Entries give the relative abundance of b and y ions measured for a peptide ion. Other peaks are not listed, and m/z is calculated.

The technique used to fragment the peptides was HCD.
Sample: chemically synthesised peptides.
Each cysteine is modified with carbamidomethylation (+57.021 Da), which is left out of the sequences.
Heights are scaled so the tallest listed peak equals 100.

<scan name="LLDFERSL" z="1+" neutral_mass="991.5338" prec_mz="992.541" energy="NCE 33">
<mz_values>219.134 227.175 342.202 375.235 489.271 504.278 651.346 766.373 774.414 861.446 879.457</mz_values>
<intensity_values>5 6 22 17 3 5 100 9 22 9 66</intensity_values>
<annotation>"y2+" "b2+" "b3+" "y3+" "b4+" "y4+" "y5+" "y6+" "b6+" "b7+" "y7+"</annotation>
</scan>

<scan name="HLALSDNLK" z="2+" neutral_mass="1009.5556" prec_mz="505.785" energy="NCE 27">
<mz_values>147.113 251.150 260.197 322.187 374.240 435.271 489.267 522.303 576.299 637.330 689.383 751.373 760.420 864.457 873.504</mz_values>
<intensity_values>11 69 4 8 9 5 2 2 8 9 15 16 100 10 35</intensity_values>
<annotation>"y1+" "b2+" "y2+" "b3+" "y3+" "b4+" "y4+" "b5+" "y5+" "b6+" "y6+" "b7+" "y7+" "b8+" "y8+"</annotation>
</scan>

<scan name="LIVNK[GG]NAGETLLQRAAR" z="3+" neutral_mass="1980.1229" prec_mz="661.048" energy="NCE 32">
<mz_values>175.119 227.175 326.244 464.788 529.309 557.820 593.339 650.360 771.429 828.450 877.985 928.569 934.527</mz_values>
<intensity_values>5 27 2 5 2 13 18 46 29 76 100 1 8</intensity_values>
<annotation>"y1+" "b2+" "b3+" "y8++" "y9++" "y10++" "y11++" "y12++" "y13++" "y14++" "y15++" "y8+" "y16++"</annotation>
</scan>

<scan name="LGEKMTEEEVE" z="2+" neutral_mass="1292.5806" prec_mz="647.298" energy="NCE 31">
<mz_values>148.060 171.113 247.129 300.155 395.194 428.250 459.715 524.237 559.291 660.339 789.381 918.424 1047.466 1146.535 1180.504</mz_values>
<intensity_values>88 7 53 5 3 5 14 29 18 11 22 34 100 14 4</intensity_values>
<annotation>"y1+" "b2+" "y2+" "b3+" "b7++" "b4+" "b8++" "b9++" "b5+" "b6+" "b7+" "b8+" "b9+" "b10+" "y10+"</annotation>
</scan>